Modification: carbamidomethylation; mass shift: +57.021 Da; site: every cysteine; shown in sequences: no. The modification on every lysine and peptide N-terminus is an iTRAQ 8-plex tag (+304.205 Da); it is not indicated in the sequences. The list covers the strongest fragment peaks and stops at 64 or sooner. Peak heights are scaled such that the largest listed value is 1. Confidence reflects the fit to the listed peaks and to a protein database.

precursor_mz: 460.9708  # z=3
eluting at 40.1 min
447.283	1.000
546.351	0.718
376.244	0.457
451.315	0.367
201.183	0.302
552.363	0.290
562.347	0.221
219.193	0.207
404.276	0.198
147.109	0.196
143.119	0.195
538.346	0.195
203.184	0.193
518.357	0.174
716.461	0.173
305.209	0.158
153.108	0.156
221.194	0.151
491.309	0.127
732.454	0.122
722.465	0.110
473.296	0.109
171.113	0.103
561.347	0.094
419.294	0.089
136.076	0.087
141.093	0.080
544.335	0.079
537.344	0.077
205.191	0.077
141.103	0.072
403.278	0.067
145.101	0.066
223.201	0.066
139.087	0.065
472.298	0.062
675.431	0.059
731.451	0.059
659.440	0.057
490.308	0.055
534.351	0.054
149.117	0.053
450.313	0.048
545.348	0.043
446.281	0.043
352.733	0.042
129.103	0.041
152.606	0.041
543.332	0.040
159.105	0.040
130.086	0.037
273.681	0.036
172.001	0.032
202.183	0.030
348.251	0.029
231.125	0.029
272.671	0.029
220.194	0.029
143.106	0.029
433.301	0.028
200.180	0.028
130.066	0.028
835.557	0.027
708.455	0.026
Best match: AAVIGLTK (prob. 99%)
Modified residues: only the fixed ones | Theoretical neutral mass: 1379.8962 Da | Share of listed intensity explained: 48% | Bond coverage: 7 of 7 | Source protein: Dehydrogenase/reductase SDR family member 6 (BDH2, A0A8C2NV15) | Location: 152-159 | Taxon: Capra hircus
Matched peaks:
451.315 y1
552.363 y2
722.465 y4
835.557 y5
376.244 b1
447.283 b2
546.351 b3
659.440 b4
716.461 b5
534.351 y2-18
352.733 y4-18(2+)
348.251 a1
419.294 a2
518.357 a3
171.113 internal AV
305.209 cleaved tag
Likely co-fragmented peptide: VSALGLSK [z=3] - b2 491.309, y2 538.346, b3 562.347, b4 675.431, y4 708.455, b5 732.454

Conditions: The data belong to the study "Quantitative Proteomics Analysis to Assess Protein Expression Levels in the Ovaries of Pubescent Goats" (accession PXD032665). The biological material was derived from Capra hircus. The sample: strain: Anhui white goat; material: ovary; itraq mix: prepubertal and pubertal ovaries. The peptides come from proteins digested with trypsin. Data were collected on Q Exactive HF.